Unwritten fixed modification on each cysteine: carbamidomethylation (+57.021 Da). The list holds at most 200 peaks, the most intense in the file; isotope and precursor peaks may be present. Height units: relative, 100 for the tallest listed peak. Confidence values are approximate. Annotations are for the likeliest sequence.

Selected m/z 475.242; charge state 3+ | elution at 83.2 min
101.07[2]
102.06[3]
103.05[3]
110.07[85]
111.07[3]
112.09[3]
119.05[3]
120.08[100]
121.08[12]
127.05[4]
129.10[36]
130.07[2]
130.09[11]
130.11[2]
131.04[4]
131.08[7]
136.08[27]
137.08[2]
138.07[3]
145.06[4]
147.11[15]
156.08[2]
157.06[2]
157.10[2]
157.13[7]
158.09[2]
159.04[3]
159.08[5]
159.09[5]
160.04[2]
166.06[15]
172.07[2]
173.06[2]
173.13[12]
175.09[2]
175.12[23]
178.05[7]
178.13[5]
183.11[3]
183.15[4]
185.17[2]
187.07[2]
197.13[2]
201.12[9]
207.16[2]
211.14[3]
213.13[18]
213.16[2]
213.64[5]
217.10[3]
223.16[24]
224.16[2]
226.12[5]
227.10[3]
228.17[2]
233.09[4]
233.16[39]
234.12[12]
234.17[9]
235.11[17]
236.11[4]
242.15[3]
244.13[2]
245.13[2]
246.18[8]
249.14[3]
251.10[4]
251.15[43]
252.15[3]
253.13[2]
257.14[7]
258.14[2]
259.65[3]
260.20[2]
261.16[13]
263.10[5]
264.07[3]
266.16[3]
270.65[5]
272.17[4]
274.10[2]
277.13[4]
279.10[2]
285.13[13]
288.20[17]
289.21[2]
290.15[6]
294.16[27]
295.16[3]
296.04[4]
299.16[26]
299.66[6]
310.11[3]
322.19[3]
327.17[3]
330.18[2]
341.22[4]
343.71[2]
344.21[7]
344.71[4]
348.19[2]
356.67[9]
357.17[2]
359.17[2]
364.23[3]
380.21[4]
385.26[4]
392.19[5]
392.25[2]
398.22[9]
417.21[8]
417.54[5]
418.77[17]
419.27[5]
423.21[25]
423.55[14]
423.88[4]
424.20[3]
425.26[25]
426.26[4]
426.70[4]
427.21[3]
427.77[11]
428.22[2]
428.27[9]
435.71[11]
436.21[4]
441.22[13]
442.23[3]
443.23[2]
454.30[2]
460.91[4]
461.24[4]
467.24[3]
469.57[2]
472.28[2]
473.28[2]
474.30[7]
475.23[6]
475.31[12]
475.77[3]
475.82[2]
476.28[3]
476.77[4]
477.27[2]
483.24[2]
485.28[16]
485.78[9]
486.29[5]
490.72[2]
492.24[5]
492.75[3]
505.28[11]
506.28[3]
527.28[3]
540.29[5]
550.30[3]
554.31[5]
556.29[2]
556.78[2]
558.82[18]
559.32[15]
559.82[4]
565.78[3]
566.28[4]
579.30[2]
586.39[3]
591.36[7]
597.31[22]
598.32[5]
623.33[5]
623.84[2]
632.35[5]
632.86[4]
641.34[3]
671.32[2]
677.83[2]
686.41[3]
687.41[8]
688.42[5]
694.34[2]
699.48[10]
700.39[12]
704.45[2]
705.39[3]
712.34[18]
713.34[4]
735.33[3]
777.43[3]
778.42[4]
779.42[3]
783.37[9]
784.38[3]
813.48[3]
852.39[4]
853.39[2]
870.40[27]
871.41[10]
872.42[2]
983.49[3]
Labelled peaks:
- y1, 175.12
- y2, 288.20
- y3, 425.26
- y3++, 213.13
- y4, 540.29
- y4++, 270.65
- y5, 597.31
- y5++, 299.16
- y6, 712.34
- y6++, 356.67
- y7, 783.37
- y7++, 392.19
- y8, 870.40
- y8++, 435.71
- y9, 983.49
- y10++, 565.78
- b1, 157.10
- b2, 294.16
- b3, 441.22
- b4, 554.31
- b5, 641.34
- y1-NH3, 158.09
- y5-H2O, 579.30
- y5-H2O++, 290.15
- y8-H2O, 852.39
- y8-H2O++, 426.70
- y9-H2O++, 483.24
- y10-H2O++, 556.78
- b3-H2O, 423.21
- b5-H2O, 623.33
- a1, 129.10
- a2, 266.16
- p-NH3+++, 469.57
- internal-SA-CO, 131.08
- internal-DG-CO, 145.06
- internal-SA, 159.08
- internal-DG, 173.06
- internal-LS-CO, 173.13
- internal-LS-H2O, 183.11
- internal-AD, 187.07
- internal-LS, 201.12
- internal-HL-CO, 223.16
- internal-FL-CO, 233.16
- internal-HL, 251.15
- internal-HF-CO, 257.14
- internal-FL, 261.16
- internal-SAD, 274.10
- internal-HF, 285.13
- internal-GDH, 310.11
- internal-FLS-H2O, 330.18
- internal-FLS, 348.19
- internal-HFL, 398.22
- immonium H, 110.07
- immonium R-NH3, 112.09
- immonium F, 120.08
- immonium H iso1, 111.07
- immonium F iso1, 121.08
- a1 iso1, 130.11
- y3++ iso1, 213.64
- internal-HL-CO iso1, 224.16
- internal-FL-CO iso1, 234.17
- internal-HL iso1, 252.15
- internal-HF-CO iso1, 258.14
- y2 iso1, 289.21
- b2 iso1, 295.16
- y5++ iso1, 299.66
- y6++ iso1, 357.17
- y3 iso1, 426.26
- y8++ iso1, 436.21
- b3 iso1, 442.23
- y10++ iso1, 566.28
- y6 iso1, 713.34
- y7 iso1, 784.38
- y8-H2O iso1, 853.39
- y8 iso1, 871.41
- y8 iso2, 872.42
Suggested sequence: [Carbamyl]-LHFLSADGDHLR (0.85)
Modified residues: carbamylation on the N-terminus; Monoisotopic mass: 1422.7004 Da; Share of listed intensity explained: 58%; Organism: Nematostella vectensis; Order taken from the database: none

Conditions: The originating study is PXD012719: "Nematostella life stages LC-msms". The sample was sourced from Nematostella vectensis. The protease here was trypsin. These are HCD spectra acquired on Q Exactive.